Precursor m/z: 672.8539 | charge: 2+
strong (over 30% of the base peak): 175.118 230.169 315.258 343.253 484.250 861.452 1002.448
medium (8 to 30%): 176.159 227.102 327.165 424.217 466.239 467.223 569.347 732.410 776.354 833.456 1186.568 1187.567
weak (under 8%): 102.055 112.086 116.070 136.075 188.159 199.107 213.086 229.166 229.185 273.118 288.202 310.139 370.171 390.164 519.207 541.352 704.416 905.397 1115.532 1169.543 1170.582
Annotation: 175.118 y1 +R, 484.250 y4 +PPD, 776.354 y6 +YE, 905.397 y7 +E, 1002.448 y8 +P, 343.253 b1 +[TMT6plex]-L, 569.347 b3 +PE, 732.410 b4 +Y, 861.452 b5 +E, 1170.582 b8 +PPD, 273.118 y2-NH3, 370.171 y3-NH3, 466.239 y4-H2O, 467.223 y4-NH3, 315.258 a1, 541.352 a3, 704.416 a4, 833.456 a5, 199.107 internal-PE-CO, 213.086 internal-PD, 227.102 internal-PE, 310.139 internal-PPD, 390.164 internal-PEY, 519.207 internal-PEYE, 102.055 E immonium, 112.086 R-NH3 immonium, 136.075 Y immonium, 230.169 tag ion
Possible sequences:
1. [TMT6plex]-LPEYEPPDR [99%]
Modifications: a TMT 6/10/11-plex tag on the N-terminus
Formula: C58[13C]4H94N13[15N]O19
Explained intensity: 87%
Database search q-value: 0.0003
Organism: Nematostella vectensis
Order not fixed by the main ion series: P6-D8

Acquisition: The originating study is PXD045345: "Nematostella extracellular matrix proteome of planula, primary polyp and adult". The sample was prepared from Nematostella vectensis. Peptides were produced with trypsin as the protease. The data come from Q Exactive.